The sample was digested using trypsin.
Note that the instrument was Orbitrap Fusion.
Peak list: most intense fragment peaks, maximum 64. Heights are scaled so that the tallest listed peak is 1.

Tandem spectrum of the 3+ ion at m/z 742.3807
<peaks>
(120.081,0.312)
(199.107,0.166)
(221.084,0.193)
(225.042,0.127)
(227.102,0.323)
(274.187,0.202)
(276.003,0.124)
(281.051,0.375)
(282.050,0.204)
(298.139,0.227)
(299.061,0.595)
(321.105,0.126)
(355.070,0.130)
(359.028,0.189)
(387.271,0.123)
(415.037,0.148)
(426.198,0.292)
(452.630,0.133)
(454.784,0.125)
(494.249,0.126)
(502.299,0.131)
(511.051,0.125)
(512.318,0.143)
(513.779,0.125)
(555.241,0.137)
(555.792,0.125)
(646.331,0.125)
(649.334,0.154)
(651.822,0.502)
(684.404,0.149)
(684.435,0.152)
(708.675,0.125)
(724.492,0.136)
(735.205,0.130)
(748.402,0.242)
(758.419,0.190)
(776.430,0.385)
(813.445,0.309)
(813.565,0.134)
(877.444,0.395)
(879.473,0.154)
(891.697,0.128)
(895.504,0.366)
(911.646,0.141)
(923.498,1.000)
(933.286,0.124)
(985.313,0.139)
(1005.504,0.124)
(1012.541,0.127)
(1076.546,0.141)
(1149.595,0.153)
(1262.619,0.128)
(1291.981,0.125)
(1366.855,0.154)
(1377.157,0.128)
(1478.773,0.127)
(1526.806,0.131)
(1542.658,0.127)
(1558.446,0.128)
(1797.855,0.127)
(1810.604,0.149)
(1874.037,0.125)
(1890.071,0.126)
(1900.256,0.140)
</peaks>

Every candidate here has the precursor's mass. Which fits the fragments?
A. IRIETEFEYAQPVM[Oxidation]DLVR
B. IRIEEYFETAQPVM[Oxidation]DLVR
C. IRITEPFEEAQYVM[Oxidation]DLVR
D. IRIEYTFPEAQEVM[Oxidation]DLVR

D, peptide IRIEYTFPEAQEVM[Oxidation]DLVR. Totals of matched b and y ions: 6 for A, 6 for B, 6 for C and 13 for D.

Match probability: 99%
Fragment assignments:
m/z 120.081: imm(F)
m/z 274.187: y2
m/z 298.139: internal-PEA
m/z 387.271: y3
m/z 426.198: internal-PEAQ
m/z 494.249: y8-H2O++
m/z 502.299: y4
m/z 512.318: b4
m/z 555.241: internal-PEAQE
m/z 649.334: y5
m/z 651.822: y11++
m/z 684.404: y6-CH4SO
m/z 748.402: y6
m/z 758.419: b6-H2O
m/z 776.430: b6
m/z 813.445: y7-CH4SO
m/z 877.444: y7
m/z 895.504: a7
m/z 923.498: b7
m/z 1005.504: y8
m/z 1012.541: y9-CH4SO
m/z 1076.546: y9
m/z 1149.595: b9